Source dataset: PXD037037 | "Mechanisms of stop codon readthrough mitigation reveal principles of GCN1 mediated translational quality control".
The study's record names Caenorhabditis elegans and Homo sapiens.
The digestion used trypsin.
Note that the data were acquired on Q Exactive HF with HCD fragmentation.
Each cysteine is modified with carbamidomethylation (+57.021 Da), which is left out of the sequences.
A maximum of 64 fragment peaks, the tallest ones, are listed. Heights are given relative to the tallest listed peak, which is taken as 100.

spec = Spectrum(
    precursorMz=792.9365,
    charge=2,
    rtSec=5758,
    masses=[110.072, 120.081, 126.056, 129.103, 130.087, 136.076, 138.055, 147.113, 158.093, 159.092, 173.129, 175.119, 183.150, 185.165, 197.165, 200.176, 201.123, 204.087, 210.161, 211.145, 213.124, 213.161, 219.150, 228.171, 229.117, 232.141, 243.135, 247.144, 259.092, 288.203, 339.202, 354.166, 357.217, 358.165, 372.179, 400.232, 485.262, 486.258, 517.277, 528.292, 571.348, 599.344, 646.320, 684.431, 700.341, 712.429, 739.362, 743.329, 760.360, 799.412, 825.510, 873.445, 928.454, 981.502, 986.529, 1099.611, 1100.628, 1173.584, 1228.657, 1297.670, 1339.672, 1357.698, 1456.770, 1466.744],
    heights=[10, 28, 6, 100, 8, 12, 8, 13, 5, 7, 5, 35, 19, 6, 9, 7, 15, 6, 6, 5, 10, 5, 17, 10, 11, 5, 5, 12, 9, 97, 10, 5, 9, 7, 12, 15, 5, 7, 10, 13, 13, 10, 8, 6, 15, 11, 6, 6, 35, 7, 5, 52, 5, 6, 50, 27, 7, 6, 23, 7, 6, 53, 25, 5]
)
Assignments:
175.119 → y(1) +R
288.203 → y(2) +I
517.277 → y(4) +ND
646.320 → y(5) +E
760.360 → y(6) +N
873.445 → y(7) +L
986.529 → y(8) +L
1099.611 → y(9) +L
1228.657 → y(10) +E
1357.698 → y(11) +E
1456.770 → y(12) +V
228.171 → b(2) +KV
357.217 → b(3) +E
486.258 → b(4) +E
599.344 → b(5) +L
712.429 → b(6) +L
825.510 → b(7) +L
1297.670 → b(11)
158.093 → y(1)-NH3
743.329 → y(6)-NH3
210.161 → b(2)-H2O
211.145 → b(2)-NH3
339.202 → b(3)-H2O
200.176 → a(2)
571.348 → a(5)
684.431 → a(6)
201.123 → VE-CO internal
229.117 → VE internal
243.135 → EL internal
259.092 → EE internal
354.166 → EEL-H2O internal
358.165 → VEE internal
372.179 → EEL internal
485.262 → EELL internal
Shortlist:
- KVEELLLNENDIR 0.99
Modifications: none; Calculated mass: 1583.8519 Da; Explained intensity: 62%; Bond coverage: 11 of 12; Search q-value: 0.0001; Source protein: P-granule-associated novel protein 1 (pan-1, Q9U3A0); Position in protein: 176-188; Taxon: Caenorhabditis elegans